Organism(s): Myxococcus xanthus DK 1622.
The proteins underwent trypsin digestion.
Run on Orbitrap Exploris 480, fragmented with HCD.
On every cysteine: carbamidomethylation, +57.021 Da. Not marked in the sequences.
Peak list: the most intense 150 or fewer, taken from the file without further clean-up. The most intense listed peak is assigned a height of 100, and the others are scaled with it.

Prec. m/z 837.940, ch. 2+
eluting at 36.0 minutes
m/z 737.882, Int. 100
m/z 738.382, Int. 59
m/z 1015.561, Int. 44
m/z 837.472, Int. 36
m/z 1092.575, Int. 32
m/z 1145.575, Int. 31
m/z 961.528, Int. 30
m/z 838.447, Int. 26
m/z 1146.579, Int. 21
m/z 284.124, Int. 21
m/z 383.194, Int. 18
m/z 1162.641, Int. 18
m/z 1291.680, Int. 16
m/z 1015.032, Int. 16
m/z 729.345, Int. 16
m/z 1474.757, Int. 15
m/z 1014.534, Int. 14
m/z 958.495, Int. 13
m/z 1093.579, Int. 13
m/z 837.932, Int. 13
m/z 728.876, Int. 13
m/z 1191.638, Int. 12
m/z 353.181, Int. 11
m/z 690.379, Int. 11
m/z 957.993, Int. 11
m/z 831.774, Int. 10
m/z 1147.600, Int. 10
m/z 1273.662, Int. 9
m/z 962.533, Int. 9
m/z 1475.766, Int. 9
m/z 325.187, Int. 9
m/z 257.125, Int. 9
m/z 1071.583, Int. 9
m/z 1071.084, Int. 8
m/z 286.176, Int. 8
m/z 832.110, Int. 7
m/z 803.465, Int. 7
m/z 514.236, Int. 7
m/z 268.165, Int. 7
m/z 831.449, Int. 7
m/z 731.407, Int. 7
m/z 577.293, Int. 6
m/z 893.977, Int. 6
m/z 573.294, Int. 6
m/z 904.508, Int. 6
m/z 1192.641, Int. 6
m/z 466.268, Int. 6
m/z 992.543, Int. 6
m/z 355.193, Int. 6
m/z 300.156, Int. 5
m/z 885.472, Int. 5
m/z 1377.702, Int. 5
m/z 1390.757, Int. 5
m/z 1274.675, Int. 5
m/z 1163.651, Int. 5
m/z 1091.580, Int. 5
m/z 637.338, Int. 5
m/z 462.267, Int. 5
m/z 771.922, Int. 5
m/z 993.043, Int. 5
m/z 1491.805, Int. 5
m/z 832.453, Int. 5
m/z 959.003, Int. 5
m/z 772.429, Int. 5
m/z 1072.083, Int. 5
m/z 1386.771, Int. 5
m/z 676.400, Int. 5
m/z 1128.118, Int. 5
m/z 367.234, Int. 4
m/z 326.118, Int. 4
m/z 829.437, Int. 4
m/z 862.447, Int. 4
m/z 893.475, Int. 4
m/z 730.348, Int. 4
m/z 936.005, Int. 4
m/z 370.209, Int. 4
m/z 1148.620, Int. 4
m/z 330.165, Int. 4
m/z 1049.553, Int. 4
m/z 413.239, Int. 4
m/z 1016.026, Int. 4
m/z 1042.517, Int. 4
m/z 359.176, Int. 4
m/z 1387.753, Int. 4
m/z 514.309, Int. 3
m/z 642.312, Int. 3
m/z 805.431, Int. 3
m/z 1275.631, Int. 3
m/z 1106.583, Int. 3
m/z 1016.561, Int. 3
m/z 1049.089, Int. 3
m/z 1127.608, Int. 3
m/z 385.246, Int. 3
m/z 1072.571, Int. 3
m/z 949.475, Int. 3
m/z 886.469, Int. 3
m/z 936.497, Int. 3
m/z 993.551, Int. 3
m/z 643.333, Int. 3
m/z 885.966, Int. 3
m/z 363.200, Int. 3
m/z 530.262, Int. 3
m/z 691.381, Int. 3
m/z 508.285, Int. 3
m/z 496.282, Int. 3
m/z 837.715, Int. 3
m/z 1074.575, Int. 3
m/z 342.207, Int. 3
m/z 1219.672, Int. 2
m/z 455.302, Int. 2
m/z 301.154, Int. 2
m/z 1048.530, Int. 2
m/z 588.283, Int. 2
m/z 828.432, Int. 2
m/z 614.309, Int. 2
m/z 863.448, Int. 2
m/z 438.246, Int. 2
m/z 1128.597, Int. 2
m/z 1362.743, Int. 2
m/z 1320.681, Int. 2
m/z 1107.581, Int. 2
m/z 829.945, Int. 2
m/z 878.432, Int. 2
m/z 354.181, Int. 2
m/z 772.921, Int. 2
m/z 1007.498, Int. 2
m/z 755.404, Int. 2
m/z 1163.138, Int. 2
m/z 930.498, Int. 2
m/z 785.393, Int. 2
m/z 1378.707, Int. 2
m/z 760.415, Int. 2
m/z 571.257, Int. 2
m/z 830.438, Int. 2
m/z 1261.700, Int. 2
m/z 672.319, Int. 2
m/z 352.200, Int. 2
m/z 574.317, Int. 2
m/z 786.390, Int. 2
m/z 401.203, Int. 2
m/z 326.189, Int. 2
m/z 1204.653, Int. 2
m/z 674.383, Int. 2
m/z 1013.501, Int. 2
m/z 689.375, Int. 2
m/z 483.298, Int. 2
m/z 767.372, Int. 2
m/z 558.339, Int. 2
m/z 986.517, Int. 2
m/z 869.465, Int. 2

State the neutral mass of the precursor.
The calculation (m/z − 1.00728) × 2 returns 1673.865 Da.

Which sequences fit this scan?
- TVPGEVMGTLLDVTSR	almost certain, 99%

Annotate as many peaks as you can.
| m/z | ion |
|---|---|
| 737.882 | y14++ |
| 738.382 | y14++ 13C |
| 1092.575 | y10 |
| 961.528 | y9 |
| 284.124 | internal PGE |
| 383.194 | internal VPGE |
| 1474.757 | y14 |
| 1093.579 | y10 13C |
| 728.876 | y14-H2O++ |
| 1191.638 | y11 |
| 690.379 | y6 |
| 962.533 | y9 13C |
| 1475.766 | y14 13C |
| 803.465 | y7 |
| 514.236 | internal PGEVM |
| 577.293 | y5 |
| 904.508 | y8 |
| 1192.641 | y11 13C |
| 355.193 | b4 |
| 1377.702 | y13 |
| 462.267 | y4 |
| 385.246 | internal GTLL |
| 363.200 | y3 |
| 691.381 | y6 13C |
| 1320.681 | y12 |
| 1378.707 | y13 13C |
| 571.257 | internal PGEVMG |

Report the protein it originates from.
histidine kinase (MXAN_0612, Q1DEP3), residues 143 to 158.

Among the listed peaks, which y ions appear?
y3, y4, y5, y6, y7, y8, y9, y10, y11, y12, y13 and y14.

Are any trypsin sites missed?
Count: 0.